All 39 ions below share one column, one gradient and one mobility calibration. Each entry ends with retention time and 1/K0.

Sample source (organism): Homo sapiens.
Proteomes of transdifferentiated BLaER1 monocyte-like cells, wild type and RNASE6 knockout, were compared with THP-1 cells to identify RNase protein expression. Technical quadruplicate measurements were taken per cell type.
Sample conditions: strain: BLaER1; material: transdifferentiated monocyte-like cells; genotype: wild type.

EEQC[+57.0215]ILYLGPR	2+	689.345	58.7	0.957
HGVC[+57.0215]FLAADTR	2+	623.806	28.3	0.910
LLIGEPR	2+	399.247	30.2	0.756
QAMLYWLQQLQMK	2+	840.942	87.5	1.084
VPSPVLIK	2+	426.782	36.2	0.763
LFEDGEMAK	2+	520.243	28.1	0.849
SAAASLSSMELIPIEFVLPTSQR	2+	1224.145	93.3	1.272
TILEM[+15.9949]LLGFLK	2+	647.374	95.3	0.945
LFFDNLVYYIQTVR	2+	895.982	93.9	1.099
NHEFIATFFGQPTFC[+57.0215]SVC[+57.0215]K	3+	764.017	77.8	0.881
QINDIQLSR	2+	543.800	29.0	0.865
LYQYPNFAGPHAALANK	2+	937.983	50.9	1.128
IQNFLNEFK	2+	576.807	65.5	0.909
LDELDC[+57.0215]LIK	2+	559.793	63.9	0.866
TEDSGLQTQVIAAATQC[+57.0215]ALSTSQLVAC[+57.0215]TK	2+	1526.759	88.7	1.510
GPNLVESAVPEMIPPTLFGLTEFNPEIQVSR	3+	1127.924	95.2	1.117
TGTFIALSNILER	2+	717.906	82.5	1.009
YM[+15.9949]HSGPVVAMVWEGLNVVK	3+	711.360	83.3	0.916
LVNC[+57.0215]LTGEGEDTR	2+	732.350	26.7	0.979
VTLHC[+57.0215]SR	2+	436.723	4.6	0.801
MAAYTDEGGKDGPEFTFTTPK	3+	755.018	56.2	0.909
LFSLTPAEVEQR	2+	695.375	62.2	0.976
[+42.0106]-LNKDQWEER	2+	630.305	20.0	0.930
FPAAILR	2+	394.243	43.0	0.760
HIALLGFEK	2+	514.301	48.5	0.876
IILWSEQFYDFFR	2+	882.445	92.9	1.081
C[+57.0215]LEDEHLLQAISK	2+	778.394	55.4	1.078
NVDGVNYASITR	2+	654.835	38.0	0.923
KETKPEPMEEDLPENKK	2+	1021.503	11.5	1.163
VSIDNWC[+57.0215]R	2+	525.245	37.5	0.835
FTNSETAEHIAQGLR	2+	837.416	39.5	1.127
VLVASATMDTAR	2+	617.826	31.6	0.927
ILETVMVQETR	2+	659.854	42.8	0.961
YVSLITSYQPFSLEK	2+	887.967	80.5	1.082
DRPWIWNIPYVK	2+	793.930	81.3	1.020
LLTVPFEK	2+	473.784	56.2	0.803
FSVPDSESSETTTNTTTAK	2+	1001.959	32.2	1.145
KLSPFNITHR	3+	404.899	22.6	0.732
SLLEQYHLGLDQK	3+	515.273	60.5	0.802